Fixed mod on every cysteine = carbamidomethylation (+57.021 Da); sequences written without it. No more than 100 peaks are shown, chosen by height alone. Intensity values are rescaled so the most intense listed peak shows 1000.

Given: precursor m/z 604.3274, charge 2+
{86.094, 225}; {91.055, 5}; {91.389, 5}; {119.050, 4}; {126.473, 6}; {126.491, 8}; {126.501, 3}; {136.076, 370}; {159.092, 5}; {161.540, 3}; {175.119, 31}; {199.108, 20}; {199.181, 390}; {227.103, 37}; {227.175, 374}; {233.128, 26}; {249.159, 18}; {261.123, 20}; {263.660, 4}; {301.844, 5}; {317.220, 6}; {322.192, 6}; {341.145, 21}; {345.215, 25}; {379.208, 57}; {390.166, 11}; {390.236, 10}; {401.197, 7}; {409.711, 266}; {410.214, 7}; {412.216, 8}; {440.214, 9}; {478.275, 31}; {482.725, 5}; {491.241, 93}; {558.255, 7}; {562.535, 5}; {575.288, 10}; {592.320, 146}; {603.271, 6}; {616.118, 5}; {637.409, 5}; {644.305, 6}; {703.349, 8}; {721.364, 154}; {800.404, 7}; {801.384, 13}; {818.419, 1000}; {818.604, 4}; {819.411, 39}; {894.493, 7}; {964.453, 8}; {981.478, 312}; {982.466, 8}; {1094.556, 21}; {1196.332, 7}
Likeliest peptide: LLYPENVGFR (very strong, 99%)
Modified residues: none
Calculated monoisotopic mass: 1206.6397 Da
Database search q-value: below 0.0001
Protein: Presequence protease, mitochondrial (SMACR_03974, A0A8S9A2H5)
Location: 173-182
Order not fixed by the main ion series: none
Peak annotations: y7 = 818.419; a2 = 199.181; b2 = 227.175; Y immonium = 136.076; y8 = 981.478; y7(2+) = 409.711; L/I immonium = 86.094; y6 = 721.364; y5 = 592.320; y8(2+) = 491.241; y3 = 379.208; internal-PE = 227.103; y4 = 478.275; y1 = 175.119; internal-YP-28 = 233.128; y9 = 1094.556; internal-PEN = 341.145; internal-PE-28 = 199.108; internal-YP = 261.123; y7-17 = 801.384; internal-YPE = 390.166; b3 = 390.236; y5-17 = 575.288; internal-PENV = 440.214; y8-17 = 964.453; y6-18 = 703.349; y7-18 = 800.404; y7(2+) isotope = 410.214; y7-17(2+) = 401.197; y2 = 322.192; internal-PENVGF = 644.305; y8-17(2+) = 482.725

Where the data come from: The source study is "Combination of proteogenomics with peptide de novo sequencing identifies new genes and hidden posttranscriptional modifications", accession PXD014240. This one is from Sordaria macrospora. Conditions of this sample: strain: R19027 (wild type); genotype: wild type; genome: PRJNA391581; material: mycelium; time: 7 days; medium: BMM liquid medium; method: trypsin digestion, pH 8. enzyme=trypsin.